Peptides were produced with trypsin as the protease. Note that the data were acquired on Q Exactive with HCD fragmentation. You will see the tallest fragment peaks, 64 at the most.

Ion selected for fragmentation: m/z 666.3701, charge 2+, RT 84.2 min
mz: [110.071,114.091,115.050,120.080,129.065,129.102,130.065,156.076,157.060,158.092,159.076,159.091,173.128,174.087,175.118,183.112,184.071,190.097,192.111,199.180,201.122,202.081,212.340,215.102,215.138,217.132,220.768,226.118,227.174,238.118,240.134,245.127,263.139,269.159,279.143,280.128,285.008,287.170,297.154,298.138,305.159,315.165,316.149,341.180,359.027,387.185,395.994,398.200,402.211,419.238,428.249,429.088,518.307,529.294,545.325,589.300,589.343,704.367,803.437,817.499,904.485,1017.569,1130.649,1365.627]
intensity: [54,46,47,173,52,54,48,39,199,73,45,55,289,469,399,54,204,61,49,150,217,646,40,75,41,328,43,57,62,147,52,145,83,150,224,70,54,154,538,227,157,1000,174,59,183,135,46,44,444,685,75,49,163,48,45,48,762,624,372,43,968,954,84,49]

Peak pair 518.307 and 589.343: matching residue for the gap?
The spacing comes out at 71.036. That corresponds to alanine (A), residue mass 71.037.

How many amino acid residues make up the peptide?
Peptide length = 12 residues.

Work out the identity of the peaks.
y1 +R = 175.12 | y3 +PF = 419.24 | y4 +V = 518.31 | y5 +A = 589.34 | y6 +D = 704.37 | y7 +V = 803.44 | y8 +T = 904.49 | y9 +I = 1017.57 | y10 +I = 1130.65 | b2 +NS = 202.08 | b3 +I = 315.17 | b4 +I = 428.25 | b5 +T = 529.29 | y1-NH3 = 158.09 | y2-NH3 = 305.16 | y3-NH3 = 402.21 | b2-H2O = 184.07 | b3-H2O = 297.15 | b3-NH3 = 298.14 | a2 = 174.09 | a3 = 287.17 | int SI-CO = 173.13 | int SI-H2O = 183.11 | int II-CO = 199.18 | int SI = 201.12 | int VD = 215.10 | int IT = 215.14 | int PF-CO = 217.13 | int II = 227.17 | int PF = 245.13 | int TVD = 316.15 | int TVDA = 387.19 | imm F = 120.08

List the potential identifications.
NSIITVDAVPFR
P(correct): 99%
Alternatives: none

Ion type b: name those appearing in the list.
b2, b3, b4 and b5.

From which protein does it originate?
40S ribosomal protein S8 (bma-rps-8, A0A0K0J019), residues 99 to 110.

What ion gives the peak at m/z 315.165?
The peak at m/z 315.165 is b3: the first 3 residues (NSI), charge 1+.